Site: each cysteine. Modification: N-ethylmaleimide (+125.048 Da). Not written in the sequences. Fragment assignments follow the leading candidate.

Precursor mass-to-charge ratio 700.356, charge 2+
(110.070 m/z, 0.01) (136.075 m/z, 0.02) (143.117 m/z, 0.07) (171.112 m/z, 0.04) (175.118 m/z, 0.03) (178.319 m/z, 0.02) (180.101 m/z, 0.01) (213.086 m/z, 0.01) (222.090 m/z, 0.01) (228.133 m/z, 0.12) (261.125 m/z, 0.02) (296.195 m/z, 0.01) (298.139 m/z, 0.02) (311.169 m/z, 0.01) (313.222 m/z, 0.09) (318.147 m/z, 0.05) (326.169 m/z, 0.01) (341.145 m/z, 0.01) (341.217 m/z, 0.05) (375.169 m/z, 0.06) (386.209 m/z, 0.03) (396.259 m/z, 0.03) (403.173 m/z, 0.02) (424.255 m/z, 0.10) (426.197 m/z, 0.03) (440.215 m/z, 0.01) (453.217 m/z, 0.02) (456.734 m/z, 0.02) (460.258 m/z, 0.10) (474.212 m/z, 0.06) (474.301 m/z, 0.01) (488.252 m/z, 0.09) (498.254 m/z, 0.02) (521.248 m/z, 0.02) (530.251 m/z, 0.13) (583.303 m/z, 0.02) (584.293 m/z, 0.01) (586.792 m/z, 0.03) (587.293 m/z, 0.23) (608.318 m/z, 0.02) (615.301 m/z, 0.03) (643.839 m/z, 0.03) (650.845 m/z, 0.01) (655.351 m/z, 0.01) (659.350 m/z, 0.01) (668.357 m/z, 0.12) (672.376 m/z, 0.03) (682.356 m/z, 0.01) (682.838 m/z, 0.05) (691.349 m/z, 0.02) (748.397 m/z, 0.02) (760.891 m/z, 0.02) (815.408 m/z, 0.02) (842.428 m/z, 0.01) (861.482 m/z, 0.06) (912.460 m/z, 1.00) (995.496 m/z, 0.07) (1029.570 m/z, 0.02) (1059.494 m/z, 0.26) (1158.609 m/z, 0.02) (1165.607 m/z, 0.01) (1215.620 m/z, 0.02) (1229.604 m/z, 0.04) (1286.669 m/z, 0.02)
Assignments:
m/z 912.460: y7
m/z 1059.494: y8
m/z 587.293: y4
m/z 530.251: y8++
m/z 668.357: precursor-CH4SO++
m/z 228.133: b3
m/z 460.258: a5
m/z 424.255: b5-CH4SO
m/z 313.222: a4
m/z 488.252: b5
m/z 143.117: a2
m/z 995.496: y8-CH4SO
m/z 474.212: y3
m/z 341.217: b4
m/z 318.147: int. GLM(+15.99)
m/z 1229.604: y10
m/z 171.112: b2
m/z 586.792: y9++
m/z 615.301: y10++
m/z 175.118: y1
m/z 815.408: y6
m/z 261.125: int. LM(+15.99)
m/z 691.349: precursor-H2O++
m/z 498.254: y8-CH4SO++
m/z 403.173: y2
m/z 456.734: y7++
m/z 521.248: y8-H2O++
m/z 583.303: y10-CH4SO++
m/z 1165.607: y10-CH4SO
m/z 213.086: int. PD
m/z 326.169: int. PDL
Hits:
#1 GLGLM(+15.99)PDLIACR | high
Mods: oxidation on M5; Theoretical neutral mass: 1398.6999 Da; Intensity explained: 81%; Backbone bonds with an ion: 9 of 11; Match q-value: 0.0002; Precursor neutral mass: 1398.697 Da; Stretches of unproven order: G1-L2, D7-L8

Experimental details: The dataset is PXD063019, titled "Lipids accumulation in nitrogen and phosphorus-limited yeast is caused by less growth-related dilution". Species in the dataset: Yarrowia lipolytica and Rhodotorula toruloides. The sample: strain: IFO0880; material: cells; method: label-free data-dependent acquisition, Orbitrap Fusion Lumos. The enzyme used for digestion was trypsin. The peptide ions were fragmented by HCD.